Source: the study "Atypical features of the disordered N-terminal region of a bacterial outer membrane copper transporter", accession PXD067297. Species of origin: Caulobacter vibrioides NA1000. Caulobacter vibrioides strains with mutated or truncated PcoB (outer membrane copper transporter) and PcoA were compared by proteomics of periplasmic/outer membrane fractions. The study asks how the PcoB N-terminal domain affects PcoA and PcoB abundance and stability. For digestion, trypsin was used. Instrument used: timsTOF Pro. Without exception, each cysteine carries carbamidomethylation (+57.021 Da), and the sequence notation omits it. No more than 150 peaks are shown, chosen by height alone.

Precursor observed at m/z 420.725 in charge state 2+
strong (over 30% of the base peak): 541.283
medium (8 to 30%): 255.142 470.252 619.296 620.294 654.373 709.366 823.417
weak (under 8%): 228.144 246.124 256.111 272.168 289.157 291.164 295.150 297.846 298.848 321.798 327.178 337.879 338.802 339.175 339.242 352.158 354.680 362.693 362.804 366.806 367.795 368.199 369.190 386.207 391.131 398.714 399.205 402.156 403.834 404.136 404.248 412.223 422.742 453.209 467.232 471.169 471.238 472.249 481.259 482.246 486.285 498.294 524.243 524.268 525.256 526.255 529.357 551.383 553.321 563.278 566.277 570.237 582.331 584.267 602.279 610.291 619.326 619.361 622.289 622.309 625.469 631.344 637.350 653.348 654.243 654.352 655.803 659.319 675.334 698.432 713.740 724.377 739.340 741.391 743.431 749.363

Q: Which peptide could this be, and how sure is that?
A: {"WIAASHR": "95%"}

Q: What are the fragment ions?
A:
295.150  y2-NH3
399.205  y3
470.252  y4
541.283  y5
637.350  y6-NH3
654.373  y6

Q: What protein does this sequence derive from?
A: GT1-family glycosyltransferase (CCNA_00469, A0A0H3C3T2), residues 60 to 66.

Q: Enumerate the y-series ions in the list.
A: y3, y4, y5 and y6.